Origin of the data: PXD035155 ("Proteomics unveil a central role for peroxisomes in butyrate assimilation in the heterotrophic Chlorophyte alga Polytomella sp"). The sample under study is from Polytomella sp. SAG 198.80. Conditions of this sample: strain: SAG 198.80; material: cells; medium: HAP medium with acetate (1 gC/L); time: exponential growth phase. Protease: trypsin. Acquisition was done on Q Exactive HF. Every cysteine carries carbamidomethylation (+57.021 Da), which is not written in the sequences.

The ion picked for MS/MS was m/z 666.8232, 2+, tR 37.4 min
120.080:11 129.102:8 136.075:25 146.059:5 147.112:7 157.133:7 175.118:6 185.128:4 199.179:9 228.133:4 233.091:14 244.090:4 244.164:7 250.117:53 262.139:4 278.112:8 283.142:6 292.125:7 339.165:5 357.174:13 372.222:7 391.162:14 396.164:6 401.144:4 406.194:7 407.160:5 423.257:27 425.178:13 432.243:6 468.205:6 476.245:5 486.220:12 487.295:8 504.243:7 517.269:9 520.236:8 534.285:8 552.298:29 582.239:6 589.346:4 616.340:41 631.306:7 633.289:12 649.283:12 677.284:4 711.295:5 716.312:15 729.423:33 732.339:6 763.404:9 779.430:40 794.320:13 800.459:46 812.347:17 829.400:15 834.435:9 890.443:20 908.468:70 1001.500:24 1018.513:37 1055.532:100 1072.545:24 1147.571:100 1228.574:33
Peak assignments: 147.11 is y1 | 423.26 is y3 | 552.30 is y4 | 779.43 is y6 | 908.47 is y7 | 1055.53 is y8 | 278.11 is b2 | 425.18 is b3 | 129.10 is y1-H2O | 534.29 is y4-H2O | 250.12 is a2 | 339.17 is ENI-H2O internal | 357.17 is ENI internal | 391.16 is FEN internal | 406.19 is IEY internal | 504.24 is FENI internal | 520.24 is NIEY internal | 120.08 is imm. F | 136.08 is imm. Y
Best hit: NYFENIEYLK (99%)
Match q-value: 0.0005; From protein: MTHFR SAM-binding regulatory domain-containing protein (PPAR00522_LOCUS14581, A0A7S0YJX9); Protein positions: 171-180; Measured neutral mass: 1331.632 Da; Residues whose order the peaks leave open: N1-Y2, N5-I6, Y8-L9